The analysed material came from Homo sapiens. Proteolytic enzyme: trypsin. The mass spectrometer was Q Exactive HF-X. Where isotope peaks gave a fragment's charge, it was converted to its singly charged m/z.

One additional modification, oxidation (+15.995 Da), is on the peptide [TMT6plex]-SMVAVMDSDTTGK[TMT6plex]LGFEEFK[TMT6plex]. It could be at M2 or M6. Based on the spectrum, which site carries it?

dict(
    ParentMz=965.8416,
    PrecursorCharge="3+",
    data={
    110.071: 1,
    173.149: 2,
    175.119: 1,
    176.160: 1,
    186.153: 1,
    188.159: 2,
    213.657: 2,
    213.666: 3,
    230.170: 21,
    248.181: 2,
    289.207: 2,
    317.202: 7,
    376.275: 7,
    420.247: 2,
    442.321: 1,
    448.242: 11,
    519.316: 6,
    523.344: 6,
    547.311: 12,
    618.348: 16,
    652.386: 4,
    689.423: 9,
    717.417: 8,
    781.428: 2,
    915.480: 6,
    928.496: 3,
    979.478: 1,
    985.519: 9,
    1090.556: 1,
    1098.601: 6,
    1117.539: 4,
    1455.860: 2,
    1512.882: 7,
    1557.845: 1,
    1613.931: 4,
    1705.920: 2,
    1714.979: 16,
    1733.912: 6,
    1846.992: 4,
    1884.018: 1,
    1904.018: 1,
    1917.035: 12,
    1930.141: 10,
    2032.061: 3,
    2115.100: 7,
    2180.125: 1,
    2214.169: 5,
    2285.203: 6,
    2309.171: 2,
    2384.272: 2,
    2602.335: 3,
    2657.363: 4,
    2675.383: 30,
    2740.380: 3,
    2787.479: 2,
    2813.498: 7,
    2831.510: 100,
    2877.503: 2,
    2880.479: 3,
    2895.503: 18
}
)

M6, not M2, is consistent with b2 at 448.242, b3 at 547.311 and b4 at 618.348. The peptide is [TMT6plex]-SMVAVM[Oxidation]DSDTTGK[TMT6plex]LGFEEFK[TMT6plex], with the modification on M6.

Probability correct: 0.99
Interpreted peaks:
mz,ion
230.17,tag ion
289.21,a1
317.20,b1
376.28,y1
420.25,a2
448.24,b2
519.32,a3
523.34,y2
547.31,b3
618.35,b4
652.39,y3
689.42,a5
717.42,b5
781.43,y4
915.48,b7-CH4SO
928.50,y5
979.48,b7
985.52,y6
1098.60,y7
1117.54,b9-CH4SO
1455.86,y8
1512.88,y9
1613.93,y10
1714.98,y11
1733.91,b13-CH4SO
1846.99,b14-CH4SO
1904.02,b15-CH4SO
1917.04,y13
2032.06,y14
2115.10,b16
2180.13,b17-CH4SO
2214.17,y16-CH4SO
2285.20,y17-CH4SO
2309.17,b18-CH4SO
2384.27,y18-CH4SO
2895.50,parent